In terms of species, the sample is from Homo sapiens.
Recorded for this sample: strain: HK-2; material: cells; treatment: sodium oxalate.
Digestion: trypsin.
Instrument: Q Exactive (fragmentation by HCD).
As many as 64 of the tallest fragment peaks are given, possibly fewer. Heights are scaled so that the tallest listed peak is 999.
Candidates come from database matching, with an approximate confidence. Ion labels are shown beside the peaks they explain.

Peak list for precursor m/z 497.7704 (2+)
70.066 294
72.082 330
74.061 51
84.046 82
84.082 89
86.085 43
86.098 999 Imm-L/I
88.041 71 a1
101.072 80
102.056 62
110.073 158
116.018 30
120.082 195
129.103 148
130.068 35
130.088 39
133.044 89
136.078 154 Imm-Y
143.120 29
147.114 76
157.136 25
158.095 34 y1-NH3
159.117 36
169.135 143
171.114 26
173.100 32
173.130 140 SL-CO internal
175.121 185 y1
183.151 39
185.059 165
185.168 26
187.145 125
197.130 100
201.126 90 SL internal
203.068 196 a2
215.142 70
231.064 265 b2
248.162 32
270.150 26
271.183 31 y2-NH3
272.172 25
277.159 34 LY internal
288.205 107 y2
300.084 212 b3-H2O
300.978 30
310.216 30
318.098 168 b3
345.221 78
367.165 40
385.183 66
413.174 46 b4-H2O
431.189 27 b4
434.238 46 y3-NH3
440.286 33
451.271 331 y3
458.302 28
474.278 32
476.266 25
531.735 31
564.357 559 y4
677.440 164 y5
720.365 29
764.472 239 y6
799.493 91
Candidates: {"DDSLLYLR": "secure"}
Molecular formula: C44H71N11O15
Error: +13.2 ppm
Backbone bonds with an ion: 6 of 7
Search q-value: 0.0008
Source protein: Large ribosomal subunit protein bL19m (MRPL19, P49406)
Neutral mass: 993.526 Da
Peptide ends: one end was not made by the enzyme
Order not shown by the fragments: none